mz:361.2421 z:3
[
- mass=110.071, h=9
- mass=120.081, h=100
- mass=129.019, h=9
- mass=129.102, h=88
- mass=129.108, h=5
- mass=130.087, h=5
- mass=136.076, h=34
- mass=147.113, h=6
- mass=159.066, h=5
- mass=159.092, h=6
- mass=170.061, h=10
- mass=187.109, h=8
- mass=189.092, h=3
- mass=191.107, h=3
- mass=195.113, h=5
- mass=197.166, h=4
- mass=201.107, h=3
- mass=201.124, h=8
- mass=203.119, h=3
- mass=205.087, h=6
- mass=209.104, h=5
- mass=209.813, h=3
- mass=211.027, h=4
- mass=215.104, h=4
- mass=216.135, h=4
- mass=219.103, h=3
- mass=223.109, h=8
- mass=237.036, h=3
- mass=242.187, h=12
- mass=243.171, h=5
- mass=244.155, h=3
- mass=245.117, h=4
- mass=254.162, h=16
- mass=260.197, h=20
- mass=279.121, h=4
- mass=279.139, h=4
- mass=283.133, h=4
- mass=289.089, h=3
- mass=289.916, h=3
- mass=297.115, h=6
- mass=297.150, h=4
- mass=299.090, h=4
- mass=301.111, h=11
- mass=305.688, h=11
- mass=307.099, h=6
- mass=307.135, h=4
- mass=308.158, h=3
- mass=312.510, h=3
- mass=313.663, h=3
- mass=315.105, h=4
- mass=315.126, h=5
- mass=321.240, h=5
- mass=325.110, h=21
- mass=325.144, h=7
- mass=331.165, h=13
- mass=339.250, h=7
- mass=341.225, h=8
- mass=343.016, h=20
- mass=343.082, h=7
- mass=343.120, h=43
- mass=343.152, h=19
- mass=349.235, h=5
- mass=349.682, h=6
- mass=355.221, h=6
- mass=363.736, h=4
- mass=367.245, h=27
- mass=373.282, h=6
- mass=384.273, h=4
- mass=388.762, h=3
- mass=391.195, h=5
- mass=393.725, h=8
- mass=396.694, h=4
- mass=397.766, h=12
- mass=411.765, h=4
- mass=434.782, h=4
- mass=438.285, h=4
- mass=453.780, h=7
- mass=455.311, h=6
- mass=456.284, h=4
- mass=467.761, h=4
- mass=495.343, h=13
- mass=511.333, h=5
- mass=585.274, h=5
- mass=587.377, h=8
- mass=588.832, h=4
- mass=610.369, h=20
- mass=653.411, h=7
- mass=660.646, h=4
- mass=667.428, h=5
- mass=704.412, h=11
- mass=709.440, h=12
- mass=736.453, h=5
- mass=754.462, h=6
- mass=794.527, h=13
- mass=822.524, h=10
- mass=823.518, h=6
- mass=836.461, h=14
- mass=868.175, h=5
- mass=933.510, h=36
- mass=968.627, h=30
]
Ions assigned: y2 +KI = 260.197; y3 +I = 373.282; y5 +DV = 587.377; b2 +RP = 254.162; b3 +I = 367.245; b4 +K = 495.343; b5 +D = 610.369; b5^2 = 305.688; b6 +V = 709.440; b6^2 = 355.221; b7 +I = 822.524; b7^2 = 411.765; y2-H2O = 242.187; y2-NH3 = 243.171; b3-H2O = 349.235; a3 = 339.250; a7 = 794.527
Best hit: RPIKDVIKI (confidence 99%)
Modifications: none | Chemical formula: C50H92N14O12 | Monoisotopic mass: 1080.7019 Da | Intensity explained: 20% | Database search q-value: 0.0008 | Protein: E3 ubiquitin-protein ligase NEURL1B (NEURL1B, A8MQ27) | Organism: Homo sapiens | Neutral mass: 1080.704 Da | Order not shown by the fragments: R1-P2, K8-I9

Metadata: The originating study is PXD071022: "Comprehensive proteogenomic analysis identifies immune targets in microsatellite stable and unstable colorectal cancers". Biological source: Homo sapiens. Sample conditions: material: primary tumor tissue (colon); clinical group: colorectal adenocarcinoma; extract: HLA class I peptides (W6/32 immunoprecipitation). Take into account that no protease digestion was applied to these peptides. Spectra from Orbitrap Ascend.